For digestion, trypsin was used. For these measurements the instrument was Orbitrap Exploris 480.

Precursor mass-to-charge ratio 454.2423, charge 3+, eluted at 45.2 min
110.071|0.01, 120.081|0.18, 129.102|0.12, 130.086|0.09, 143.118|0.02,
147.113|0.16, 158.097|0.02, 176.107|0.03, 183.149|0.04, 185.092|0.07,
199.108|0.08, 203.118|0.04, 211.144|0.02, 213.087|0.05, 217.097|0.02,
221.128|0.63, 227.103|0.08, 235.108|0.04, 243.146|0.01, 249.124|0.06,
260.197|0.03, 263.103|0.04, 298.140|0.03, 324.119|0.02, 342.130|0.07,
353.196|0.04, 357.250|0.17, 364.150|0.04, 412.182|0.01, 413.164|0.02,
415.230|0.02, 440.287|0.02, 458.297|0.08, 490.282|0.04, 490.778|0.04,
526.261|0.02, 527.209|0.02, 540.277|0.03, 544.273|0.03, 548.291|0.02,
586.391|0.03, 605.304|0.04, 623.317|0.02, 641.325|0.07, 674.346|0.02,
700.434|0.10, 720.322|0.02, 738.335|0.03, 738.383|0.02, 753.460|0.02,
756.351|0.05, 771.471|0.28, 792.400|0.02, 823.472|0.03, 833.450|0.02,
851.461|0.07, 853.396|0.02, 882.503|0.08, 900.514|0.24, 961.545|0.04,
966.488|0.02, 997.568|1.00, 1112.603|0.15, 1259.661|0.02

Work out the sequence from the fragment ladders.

The precursor appears at m/z 454.2423 with charge 3+; its neutral mass is 1359.705 Da.

For the y series, read from the C-terminus and start from water plus a proton (19.018):
y1 147.113: +128.095 = K
y2 260.197: +113.084 = L/I
y3 357.250: +97.053 = P
y4 458.297: +101.047 = T
y5 586.391: +128.094 = K
y6 700.434: +114.043 = N
y7 771.471: +71.037 = A
y8 900.514: +129.043 = E
y9 997.568: +97.054 = P
y10 1112.603: +115.035 = D
y11 1259.661: +147.058 = F
Spacing between the final y ion and MH+: 101.05 = T

b ladder as read from the N-terminus, with a proton (1.007) as the base:
b2 249.124: +248.117 = a mass that would fit F + T
b3 364.150: +115.026 = D

The matched sequence, TFDPEANKTPIK, has a theoretical mass of 1359.703 Da. These steps cannot tell L from I.

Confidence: 99%
Explained peaks:
- 147.113: y1
- 260.197: y2
- 357.250: y3
- 458.297: y4
- 586.391: y5
- 700.434: y6
- 771.471: y7
- 900.514: y8
- 997.568: y9
- 1112.603: y10
- 1259.661: y11
- 249.124: b2
- 364.150: b3
- 129.102: y1-H2O
- 130.086: y1-NH3
- 440.287: y4-H2O
- 753.460: y7-H2O
- 882.503: y8-H2O
- 490.282: y9-H2O++
- 490.778: y9-NH3++
- 548.291: y10-NH3++
- 221.128: a2
- 183.149: int PI-CO
- 185.092: int DP-CO
- 199.108: int TP
- 211.144: int PI
- 213.087: int DP
- 227.103: int PE
- 235.108: int FD-CO
- 243.146: int NK
- 263.103: int FD
- 298.140: int PEA
- 324.119: int DPE-H2O
- 342.130: int DPE
- 412.182: int PEAN
- 413.164: int DPEA
- 415.230: int ANKT
- 540.277: int PEANK
- 641.325: int PEANKT
- 120.081: imm(F)